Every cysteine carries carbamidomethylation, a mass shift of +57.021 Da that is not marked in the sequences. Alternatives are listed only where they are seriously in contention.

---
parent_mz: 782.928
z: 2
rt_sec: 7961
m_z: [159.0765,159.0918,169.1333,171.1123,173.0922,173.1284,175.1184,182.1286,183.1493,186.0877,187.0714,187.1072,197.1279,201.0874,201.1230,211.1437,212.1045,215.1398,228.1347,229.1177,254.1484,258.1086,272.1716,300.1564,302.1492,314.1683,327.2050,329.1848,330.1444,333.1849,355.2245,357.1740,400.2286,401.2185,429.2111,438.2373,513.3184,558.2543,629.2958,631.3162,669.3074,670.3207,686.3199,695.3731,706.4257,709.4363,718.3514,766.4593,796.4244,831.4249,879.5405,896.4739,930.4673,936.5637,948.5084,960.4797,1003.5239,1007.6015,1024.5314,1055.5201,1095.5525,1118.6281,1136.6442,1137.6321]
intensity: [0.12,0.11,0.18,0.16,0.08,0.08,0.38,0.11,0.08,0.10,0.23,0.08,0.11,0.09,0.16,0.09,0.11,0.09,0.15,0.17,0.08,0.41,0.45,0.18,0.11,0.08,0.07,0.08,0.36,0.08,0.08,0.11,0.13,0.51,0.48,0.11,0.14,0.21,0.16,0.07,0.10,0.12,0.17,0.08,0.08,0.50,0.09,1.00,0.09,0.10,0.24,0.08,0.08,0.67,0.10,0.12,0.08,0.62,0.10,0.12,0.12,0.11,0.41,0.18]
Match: (pyro)-QFAVEAGLGPVLQPR
Estimated confidence: confident
Monoisotopic mass: 1563.8409 Da | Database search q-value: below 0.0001 | Source protein: Methionyl-tRNA formyltransferase (fmt, Q1LHE0) | Location: 68-82 | Organism: Cupriavidus metallidurans
Assignments:
766.4593,y7
936.5637,y9
1007.6015,y10
401.2185,a4
709.4363,y6
429.2111,b4
272.1716,y2
1136.6442,y11
258.1086,int. EAG
175.1184,y1
330.1444,b3
879.5405,y8
558.2543,b5
169.1333,int. PV-28
300.1564,int. AVE
686.3199,b7
229.1177,int. VE
629.2958,b6
171.1123,int. AV
201.1230,int. VE-28
228.1347,int. GLG
513.3184,y4
400.2286,y3
302.1492,a3
1118.6281,y11-18
197.1279,int. PV
201.0874,int. EA
254.1484,int. GPV
173.0922,int. EA-28

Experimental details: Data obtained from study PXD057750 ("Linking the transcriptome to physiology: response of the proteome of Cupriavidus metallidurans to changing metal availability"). The sample derives from Cupriavidus metallidurans CH34. The sample: medium: Tris-buffered mineral salt medium with sodium gluconate. The digesting enzyme was trypsin. Tandem mass spectra were obtained on Orbitrap Exploris 480 by means of HCD fragmentation.